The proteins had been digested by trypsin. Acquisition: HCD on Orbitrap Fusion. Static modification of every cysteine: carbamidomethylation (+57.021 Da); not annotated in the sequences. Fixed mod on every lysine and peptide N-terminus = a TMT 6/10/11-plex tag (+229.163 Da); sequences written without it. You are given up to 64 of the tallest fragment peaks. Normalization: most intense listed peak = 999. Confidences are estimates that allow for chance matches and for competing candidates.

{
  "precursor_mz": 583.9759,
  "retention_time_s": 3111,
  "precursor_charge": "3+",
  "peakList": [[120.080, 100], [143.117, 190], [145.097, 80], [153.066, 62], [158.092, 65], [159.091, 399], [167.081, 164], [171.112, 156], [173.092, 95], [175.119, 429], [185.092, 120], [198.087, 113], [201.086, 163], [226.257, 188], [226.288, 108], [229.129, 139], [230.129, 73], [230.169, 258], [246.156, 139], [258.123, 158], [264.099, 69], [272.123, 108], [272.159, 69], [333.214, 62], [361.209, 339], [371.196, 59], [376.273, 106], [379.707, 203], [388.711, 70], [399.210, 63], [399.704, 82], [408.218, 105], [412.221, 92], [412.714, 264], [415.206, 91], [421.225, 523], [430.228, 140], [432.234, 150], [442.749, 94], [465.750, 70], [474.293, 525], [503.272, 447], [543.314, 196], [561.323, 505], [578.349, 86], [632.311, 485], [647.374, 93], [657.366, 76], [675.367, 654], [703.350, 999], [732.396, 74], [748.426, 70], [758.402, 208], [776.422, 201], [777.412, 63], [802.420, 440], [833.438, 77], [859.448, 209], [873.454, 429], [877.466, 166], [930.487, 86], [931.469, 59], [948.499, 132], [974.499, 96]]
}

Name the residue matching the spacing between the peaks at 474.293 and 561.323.
The gap equals 87.030 and corresponds to serine (S), which has a residue mass of 87.032.

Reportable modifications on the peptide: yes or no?
No modification to report.

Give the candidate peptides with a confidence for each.
* MLSNTTAVAEAWAR (0.99)

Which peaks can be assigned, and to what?
143.117,internal AV-CO
145.097,internal TA-CO
158.092,y1-NH3
159.091,imm W
171.112,internal AV
173.092,internal TA
175.119,y1
201.086,internal AE
229.129,y2-NH3
230.129,internal AW-CO
230.169,cleaved tag
246.156,y2
258.123,internal AW
272.123,internal AEA
272.159,internal TAV
333.214,a1
361.209,b1
415.206,y3-NH3
432.234,y3
474.293,b2
503.272,y4
543.314,b3-H2O
561.323,b3
632.311,y5
647.374,a4
657.366,b4-H2O
675.367,b4
703.350,y6
758.402,b5-H2O
776.422,b5
802.420,y7
859.448,b6-H2O
873.454,y8
877.466,b6
930.487,b7-H2O
931.469,b7-NH3
948.499,b7
974.499,y9

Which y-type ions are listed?
y1, y2, y3, y4, y5, y6, y7, y8 and y9.

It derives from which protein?
Tubulin alpha-1C chain (TUBA1C, Q9BQE3), residues 377 to 390.